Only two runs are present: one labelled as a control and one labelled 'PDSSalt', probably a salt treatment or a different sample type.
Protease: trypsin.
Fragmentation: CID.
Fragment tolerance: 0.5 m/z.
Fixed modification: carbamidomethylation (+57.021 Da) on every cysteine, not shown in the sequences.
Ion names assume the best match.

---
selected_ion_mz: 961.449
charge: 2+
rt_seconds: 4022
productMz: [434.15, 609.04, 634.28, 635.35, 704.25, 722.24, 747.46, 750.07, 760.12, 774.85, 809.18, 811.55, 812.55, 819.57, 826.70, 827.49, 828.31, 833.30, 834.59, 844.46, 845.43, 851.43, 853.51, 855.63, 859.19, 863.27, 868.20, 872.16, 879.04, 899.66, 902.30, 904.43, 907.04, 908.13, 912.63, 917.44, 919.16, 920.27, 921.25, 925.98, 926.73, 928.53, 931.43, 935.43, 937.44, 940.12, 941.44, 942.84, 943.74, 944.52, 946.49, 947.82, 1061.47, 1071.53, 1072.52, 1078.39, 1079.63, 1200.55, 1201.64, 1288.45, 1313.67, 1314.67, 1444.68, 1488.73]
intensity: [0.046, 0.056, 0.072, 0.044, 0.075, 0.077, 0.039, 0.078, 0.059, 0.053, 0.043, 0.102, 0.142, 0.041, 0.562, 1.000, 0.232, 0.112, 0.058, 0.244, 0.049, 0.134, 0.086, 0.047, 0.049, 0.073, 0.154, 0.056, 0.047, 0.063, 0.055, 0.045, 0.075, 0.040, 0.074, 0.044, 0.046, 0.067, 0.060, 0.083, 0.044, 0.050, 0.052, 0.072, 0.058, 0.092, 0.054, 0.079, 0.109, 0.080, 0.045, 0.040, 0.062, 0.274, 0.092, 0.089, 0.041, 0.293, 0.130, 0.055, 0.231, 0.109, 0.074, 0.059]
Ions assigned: 434.15 -> y4 | 634.28 -> y6 | 747.46 -> y7 | 844.46 -> y8 | 1071.53 -> y10 | 1200.55 -> y11 | 1313.67 -> y12 | 1444.68 -> y13 | 853.51 -> y15++ | 609.04 -> b5 | 722.24 -> b6 | 851.43 -> b7 | 1078.39 -> b9 | 1288.45 -> b11 | 1488.73 -> b13 | 941.44 -> y9-NH3 | 704.25 -> b6-H2O | 833.30 -> b7-H2O | 946.49 -> b8-H2O | 1061.47 -> b9-NH3 | 845.43 -> y8 isotope | 1072.52 -> y10 isotope | 1201.64 -> y11 isotope | 1314.67 -> y12 isotope
Peptide candidates: {"TDCTMLEINPLAETADK": "99%"}
Mods: only the fixed ones | Formula: C79H132N20O31S2 | Theoretical neutral mass: 1920.8809 Da | Backbone bonds with an ion: 9 of 16 | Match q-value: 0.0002 | Order not shown by the fragments: T1-D2, C3-T4, I8-N9, A12-E13, T14-K17